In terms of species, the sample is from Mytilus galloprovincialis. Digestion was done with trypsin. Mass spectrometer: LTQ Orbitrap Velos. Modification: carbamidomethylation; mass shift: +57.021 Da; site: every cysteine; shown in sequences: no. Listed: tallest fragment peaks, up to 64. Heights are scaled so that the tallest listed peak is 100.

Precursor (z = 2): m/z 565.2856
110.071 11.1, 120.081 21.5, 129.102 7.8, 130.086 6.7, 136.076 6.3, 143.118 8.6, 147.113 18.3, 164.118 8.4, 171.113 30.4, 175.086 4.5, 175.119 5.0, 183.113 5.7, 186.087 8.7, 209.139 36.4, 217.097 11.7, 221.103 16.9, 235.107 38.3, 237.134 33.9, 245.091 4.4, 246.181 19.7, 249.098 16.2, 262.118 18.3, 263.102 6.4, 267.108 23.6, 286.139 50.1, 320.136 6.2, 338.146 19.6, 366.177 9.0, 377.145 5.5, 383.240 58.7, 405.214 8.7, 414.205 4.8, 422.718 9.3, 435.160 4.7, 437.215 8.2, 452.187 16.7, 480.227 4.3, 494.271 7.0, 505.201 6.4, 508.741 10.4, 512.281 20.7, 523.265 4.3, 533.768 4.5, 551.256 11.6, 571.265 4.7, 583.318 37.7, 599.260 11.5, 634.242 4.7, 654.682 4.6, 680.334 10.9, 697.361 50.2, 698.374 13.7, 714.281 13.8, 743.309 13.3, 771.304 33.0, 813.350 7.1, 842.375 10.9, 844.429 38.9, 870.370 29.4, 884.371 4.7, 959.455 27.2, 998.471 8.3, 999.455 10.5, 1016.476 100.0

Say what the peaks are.
y1 +K 147.113; y2 +V 246.181; y3 +H 383.240; y6 +DAQ 697.361; y7 +F 844.429; y7^2 422.718; y8 +D 959.455; y8^2 480.227; y9 +G 1016.476; y9^2 508.741; b2 +IG 171.113; b3 +D 286.139; y1-H2O 129.102; y1-NH3 130.086; y4-NH3 494.271; y6-NH3 680.334; y7-NH3^2 414.205; y9-H2O 998.471; y9-NH3 999.455; a2 143.118; HV-CO internal 209.139; DF-CO internal 235.107; HV internal 237.134; DF internal 263.102; DAQH internal 452.187; imm H 110.071; imm F 120.081

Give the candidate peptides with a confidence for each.
IGDFDAQHVK - 99%